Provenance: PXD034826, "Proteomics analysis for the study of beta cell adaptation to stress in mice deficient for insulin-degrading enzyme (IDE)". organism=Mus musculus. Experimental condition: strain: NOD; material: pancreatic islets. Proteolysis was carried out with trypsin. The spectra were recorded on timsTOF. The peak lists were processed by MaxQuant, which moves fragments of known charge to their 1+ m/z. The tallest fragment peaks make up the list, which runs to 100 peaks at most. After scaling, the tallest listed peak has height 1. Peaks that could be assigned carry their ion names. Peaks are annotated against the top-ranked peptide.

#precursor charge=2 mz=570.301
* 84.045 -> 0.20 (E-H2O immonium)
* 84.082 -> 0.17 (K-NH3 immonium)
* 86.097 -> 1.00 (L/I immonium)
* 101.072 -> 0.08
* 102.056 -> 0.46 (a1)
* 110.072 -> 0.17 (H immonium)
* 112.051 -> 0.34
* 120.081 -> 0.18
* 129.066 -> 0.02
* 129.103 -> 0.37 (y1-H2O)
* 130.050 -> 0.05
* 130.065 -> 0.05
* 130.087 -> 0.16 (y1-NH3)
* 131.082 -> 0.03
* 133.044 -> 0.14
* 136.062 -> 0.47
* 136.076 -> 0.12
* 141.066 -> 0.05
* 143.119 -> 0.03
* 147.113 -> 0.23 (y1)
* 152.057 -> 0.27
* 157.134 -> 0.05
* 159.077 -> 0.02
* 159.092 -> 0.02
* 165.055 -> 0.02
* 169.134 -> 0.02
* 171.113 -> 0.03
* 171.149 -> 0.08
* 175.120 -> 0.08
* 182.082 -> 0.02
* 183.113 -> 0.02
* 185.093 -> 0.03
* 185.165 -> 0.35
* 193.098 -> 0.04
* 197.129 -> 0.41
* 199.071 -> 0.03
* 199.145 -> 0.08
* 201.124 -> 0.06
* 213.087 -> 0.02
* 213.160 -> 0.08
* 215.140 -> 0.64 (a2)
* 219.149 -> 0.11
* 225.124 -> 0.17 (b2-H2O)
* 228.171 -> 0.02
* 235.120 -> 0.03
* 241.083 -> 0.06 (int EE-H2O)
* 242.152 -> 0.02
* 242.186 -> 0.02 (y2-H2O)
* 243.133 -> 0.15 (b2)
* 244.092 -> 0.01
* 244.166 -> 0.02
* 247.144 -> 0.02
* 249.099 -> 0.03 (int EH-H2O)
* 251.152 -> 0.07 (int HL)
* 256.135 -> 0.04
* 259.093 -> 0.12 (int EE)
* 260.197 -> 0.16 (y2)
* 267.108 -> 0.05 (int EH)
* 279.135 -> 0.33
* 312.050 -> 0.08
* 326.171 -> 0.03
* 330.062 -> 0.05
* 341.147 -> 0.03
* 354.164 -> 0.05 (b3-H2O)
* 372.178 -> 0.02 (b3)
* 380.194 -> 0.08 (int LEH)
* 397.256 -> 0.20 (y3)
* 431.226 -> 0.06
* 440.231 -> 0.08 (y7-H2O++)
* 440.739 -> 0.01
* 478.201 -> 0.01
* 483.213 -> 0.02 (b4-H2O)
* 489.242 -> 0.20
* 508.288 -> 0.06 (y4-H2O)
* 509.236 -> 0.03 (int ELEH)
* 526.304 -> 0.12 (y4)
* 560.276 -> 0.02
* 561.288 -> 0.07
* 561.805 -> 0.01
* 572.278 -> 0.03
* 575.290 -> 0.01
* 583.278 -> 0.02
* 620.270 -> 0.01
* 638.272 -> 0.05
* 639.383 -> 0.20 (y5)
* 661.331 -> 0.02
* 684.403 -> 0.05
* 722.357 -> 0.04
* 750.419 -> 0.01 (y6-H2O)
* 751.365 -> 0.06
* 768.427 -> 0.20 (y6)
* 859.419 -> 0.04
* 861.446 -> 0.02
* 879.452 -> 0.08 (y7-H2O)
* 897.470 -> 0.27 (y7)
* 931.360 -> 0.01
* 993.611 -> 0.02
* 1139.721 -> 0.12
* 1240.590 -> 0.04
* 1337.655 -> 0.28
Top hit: ELEELEHLK
Estimated confidence: 0.99
Other possibilities: none in contention
Intensity explained: 51% | Protein match: Carboxypeptidase A1 (Cpa1, Q7TPZ8) | Location: 41-49 | Protein's organism: Mus musculus | Precursor neutral mass: 1138.587 Da